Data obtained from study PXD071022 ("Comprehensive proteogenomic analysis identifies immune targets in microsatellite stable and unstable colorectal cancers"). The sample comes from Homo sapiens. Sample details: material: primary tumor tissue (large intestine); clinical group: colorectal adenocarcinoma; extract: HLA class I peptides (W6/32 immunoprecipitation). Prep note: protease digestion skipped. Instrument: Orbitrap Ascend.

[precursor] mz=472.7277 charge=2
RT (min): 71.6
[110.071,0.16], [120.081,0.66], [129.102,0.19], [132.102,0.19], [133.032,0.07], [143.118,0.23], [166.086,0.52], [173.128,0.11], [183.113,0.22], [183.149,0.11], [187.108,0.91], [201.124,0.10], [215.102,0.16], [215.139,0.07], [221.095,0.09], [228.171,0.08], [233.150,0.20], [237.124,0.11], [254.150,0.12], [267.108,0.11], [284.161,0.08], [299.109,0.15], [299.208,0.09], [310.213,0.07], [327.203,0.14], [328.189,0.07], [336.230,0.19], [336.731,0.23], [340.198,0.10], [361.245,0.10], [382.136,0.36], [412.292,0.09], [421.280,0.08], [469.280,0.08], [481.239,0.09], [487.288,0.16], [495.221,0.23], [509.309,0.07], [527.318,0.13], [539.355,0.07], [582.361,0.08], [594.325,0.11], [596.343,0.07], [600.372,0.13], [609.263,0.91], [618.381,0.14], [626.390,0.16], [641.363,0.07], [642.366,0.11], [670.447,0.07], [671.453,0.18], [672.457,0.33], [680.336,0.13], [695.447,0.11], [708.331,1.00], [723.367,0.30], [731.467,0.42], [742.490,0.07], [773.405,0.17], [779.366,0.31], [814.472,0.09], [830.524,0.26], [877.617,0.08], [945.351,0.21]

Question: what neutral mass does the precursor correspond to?
943.441 Da [(m/z − 1.00728) × 2].

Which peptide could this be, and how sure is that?
DEHINVAF
Match confidence: 0.99

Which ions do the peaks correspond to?
ion	m/z
y1	166.086
y2	237.124
b3	382.136
b4	495.221
b5	609.263
b6	708.331
b7	779.366
a6	680.336
int. INV	327.203
imm. H	110.071
imm. F	120.081
Likely interfering peptide: DVIKAVSTI/2 at m/z 473.29, with y1 132.102, b2 215.102, y2 233.150, b3 328.189, b5 527.318, y6 618.381, b6 626.390, y7 731.467, b8 814.472